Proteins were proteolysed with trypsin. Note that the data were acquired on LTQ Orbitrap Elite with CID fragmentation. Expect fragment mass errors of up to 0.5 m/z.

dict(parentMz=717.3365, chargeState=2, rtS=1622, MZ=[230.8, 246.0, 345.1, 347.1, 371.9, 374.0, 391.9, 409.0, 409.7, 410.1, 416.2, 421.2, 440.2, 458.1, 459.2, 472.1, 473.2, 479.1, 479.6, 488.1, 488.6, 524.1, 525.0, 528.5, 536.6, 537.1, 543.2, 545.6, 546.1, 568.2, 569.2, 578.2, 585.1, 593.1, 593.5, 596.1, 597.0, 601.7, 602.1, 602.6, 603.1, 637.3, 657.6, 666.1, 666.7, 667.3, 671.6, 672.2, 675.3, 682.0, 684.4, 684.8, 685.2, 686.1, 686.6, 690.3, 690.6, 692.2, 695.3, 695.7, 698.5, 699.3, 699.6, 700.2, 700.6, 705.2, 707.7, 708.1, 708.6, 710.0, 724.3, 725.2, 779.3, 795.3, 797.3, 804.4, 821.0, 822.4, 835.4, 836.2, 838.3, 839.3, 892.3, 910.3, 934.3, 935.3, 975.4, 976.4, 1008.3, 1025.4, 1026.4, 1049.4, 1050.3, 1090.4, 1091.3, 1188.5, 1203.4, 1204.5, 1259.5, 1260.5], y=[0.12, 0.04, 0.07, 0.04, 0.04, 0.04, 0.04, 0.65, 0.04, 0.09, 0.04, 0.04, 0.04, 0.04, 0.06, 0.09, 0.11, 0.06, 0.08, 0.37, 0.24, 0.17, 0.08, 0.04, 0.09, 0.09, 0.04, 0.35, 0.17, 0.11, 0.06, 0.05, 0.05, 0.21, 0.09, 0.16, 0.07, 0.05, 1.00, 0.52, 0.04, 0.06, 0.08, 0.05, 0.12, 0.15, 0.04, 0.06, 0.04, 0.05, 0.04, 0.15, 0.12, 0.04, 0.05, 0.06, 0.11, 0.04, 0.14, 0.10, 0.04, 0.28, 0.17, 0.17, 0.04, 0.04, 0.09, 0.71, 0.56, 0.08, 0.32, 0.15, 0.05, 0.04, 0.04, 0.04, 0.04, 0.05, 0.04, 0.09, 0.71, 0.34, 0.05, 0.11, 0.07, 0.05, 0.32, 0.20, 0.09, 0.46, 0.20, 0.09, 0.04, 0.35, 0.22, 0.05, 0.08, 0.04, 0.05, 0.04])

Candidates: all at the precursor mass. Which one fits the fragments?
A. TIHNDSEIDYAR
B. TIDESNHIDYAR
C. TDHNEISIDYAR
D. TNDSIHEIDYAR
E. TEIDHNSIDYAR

E, TEIDHNSIDYAR. b and y ions matched in the spectrum: 10 for A, 14 for B, 13 for C, 10 for D and 22 for E.

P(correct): 99%
Interpreted peaks: y2 = 246.0, y3 = 409.0, b4 = 459.2, y8 2+ = 488.1, y4 = 524.1, y4 isotope = 525.0, y9-H2O 2+ = 536.6, y9 2+ = 545.6, a5 = 568.2, b5-H2O = 578.2, y10-H2O 2+ = 593.1, b5 = 596.1, b5 isotope = 597.0, y10 2+ = 602.1, y5 = 637.3, y11 2+ = 666.7, b6-H2O = 692.2, p-H2O 2+ = 708.1, y6 = 724.3, y6 isotope = 725.2, b7-H2O = 779.3, b7 = 797.3, y7 = 838.3, y7 isotope = 839.3, b8-H2O = 892.3, b8 = 910.3, y8 = 975.4, y8 isotope = 976.4, b9-NH3 = 1008.3, b9 = 1025.4, b9 isotope = 1026.4, y9 = 1090.4, y9 isotope = 1091.3, b10 = 1188.5, y10 = 1203.4, y10 isotope = 1204.5, b11 = 1259.5, b11 isotope = 1260.5